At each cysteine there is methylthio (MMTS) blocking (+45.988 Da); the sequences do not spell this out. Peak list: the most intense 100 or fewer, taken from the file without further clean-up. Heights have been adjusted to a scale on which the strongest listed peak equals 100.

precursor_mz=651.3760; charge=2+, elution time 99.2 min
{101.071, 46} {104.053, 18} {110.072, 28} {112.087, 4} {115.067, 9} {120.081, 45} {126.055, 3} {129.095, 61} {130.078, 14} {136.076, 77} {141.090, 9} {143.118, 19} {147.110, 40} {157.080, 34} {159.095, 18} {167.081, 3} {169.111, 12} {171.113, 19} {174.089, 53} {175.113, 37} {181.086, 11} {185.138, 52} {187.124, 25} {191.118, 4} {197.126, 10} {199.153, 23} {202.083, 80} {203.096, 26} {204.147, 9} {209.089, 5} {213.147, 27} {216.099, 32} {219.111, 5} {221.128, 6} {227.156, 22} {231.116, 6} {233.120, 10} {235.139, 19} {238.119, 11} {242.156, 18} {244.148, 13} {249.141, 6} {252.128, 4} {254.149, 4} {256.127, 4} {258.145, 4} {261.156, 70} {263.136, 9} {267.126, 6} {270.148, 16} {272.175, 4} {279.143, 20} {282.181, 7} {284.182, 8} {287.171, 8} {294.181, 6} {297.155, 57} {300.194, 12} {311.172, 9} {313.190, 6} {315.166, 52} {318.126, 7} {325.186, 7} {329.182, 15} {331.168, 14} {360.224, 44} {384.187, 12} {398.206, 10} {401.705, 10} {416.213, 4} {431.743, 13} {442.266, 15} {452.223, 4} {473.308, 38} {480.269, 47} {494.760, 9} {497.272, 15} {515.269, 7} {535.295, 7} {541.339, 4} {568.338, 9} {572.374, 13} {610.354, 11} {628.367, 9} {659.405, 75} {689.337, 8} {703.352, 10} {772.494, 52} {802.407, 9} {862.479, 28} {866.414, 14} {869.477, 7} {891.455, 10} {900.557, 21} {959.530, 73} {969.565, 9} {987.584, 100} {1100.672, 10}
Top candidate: NSISQISVLVGGK 99%
Molecular formula: C56H100N16O19
Calculated monoisotopic mass: 1300.7351 Da
Intensity explained: 40%
Bond coverage: 9 of 12
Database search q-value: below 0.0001
Residues whose order the peaks leave open: N1-S2, G11-K13
Identified fragments:
- 101.071: imm Q
- 174.089: a2
- 202.083: b2
- 261.156: y3
- 282.181: int(ISV-H2O)
- 287.171: a3
- 297.155: b3-H2O
- 300.194: int(ISV)
- 311.172: int(ISQ-H2O)
- 315.166: b3
- 329.182: int(ISQ)
- 360.224: y4
- 384.187: b4-H2O
- 416.213: int(SISQ)
- 442.266: y9-NH3++
- 473.308: y5
- 572.374: y6
- 659.405: y7
- 772.494: y8
- 900.557: y9
- 969.565: y10-H2O
- 987.584: y10
- 1100.672: y11

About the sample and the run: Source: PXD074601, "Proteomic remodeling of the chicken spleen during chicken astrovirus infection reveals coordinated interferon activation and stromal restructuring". The material is from Gallus gallus. Sample details: strain: specific-pathogen-free White Leghorn; material: spleen; time: 4 days post-infection. Enzymatic digestion was performed using trypsin. Analysis was carried out on Q Exactive.